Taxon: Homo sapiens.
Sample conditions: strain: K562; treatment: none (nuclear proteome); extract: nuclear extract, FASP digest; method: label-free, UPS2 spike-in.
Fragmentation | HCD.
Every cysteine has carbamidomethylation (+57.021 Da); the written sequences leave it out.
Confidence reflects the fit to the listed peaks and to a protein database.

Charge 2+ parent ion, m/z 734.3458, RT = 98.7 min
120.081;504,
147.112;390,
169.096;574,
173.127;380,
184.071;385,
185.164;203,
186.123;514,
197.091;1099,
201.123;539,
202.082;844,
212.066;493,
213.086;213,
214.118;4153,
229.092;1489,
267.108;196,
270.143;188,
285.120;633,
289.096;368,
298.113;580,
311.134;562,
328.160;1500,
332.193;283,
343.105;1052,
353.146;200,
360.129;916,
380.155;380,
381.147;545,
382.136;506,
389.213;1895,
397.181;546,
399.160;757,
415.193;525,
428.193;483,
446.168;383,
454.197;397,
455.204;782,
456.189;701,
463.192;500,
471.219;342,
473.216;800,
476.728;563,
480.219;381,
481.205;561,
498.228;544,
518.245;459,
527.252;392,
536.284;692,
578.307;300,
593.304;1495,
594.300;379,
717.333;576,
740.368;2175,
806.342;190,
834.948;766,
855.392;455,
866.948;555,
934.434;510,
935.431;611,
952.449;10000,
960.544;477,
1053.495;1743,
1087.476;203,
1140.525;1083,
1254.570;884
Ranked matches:
* VNNSTPDFGFGGQK	confident, 99%
Modified residues: none
Intensity explained: 68%
Cleavages seen: 11 of 13
Protein: Far upstream element-binding protein 2 (KHSRP, Q92945)
Protein's organism: Homo sapiens
Measured neutral mass: 1466.677 Da
Assigned peaks:
y(1)	147.112
y(3)	332.193
y(4)	389.213
y(5)	536.284
y(6)	593.304
y(7)	740.368
y(8)	855.392
y(9)	952.449
y(9)^2	476.728
y(10)	1053.495
y(10)^2	527.252
y(11)	1140.525
y(12)	1254.570
b(2)	214.118
b(3)	328.160
b(4)	415.193
y(9)-18	934.434
y(9)-17	935.431
y(10)-18^2	518.245
b(2)-17	197.091
b(3)-17	311.134
b(4)-18	397.181
b(5)-18	498.228
a(2)	186.123
internal NS-18	184.071
internal NS	202.082
internal PD	213.086
internal NN	229.092
imm. F	120.081